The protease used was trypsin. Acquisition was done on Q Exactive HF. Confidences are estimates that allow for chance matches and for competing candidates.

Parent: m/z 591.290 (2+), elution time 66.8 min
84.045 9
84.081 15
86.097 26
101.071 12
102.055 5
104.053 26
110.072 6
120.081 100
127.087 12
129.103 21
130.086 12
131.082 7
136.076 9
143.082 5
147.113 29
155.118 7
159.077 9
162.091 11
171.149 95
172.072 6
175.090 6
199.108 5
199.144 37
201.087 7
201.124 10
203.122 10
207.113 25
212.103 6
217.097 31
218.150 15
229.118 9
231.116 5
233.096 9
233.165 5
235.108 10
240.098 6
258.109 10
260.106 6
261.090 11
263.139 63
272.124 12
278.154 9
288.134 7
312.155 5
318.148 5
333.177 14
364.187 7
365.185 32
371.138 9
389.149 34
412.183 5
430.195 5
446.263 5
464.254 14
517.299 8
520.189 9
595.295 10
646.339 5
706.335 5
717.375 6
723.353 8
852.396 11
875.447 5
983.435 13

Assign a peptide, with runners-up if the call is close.
  VVMEQMVSMK	99%

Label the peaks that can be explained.
immonium E-H2O (84.05) | immonium K-NH3 (84.08) | immonium Q (101.07) | immonium E (102.06) | immonium M (104.05) | y1-H2O (129.10) | y1-NH3 (130.09) | y1 (147.11) | a2 (171.15) | b2 (199.14) | y2 (278.15) | MVS internal (318.15) | y3 (365.19) | MEQ-H2O internal (371.14) | MEQ internal (389.15) | y4 (464.25) | MEQM internal (520.19) | y5 (595.30) | y6 (723.35) | y7 (852.40) | y8 (983.44)
Probable second peptide in the scan: FSASAAEAIDAK, charge 2, m/z 590.80; its peaks: y2 (218.15) | b2 (235.11) | y3 (333.18) | y4 (446.26) | y5 (517.30) | y6 (646.34) | y7 (717.38) | y9 (875.45)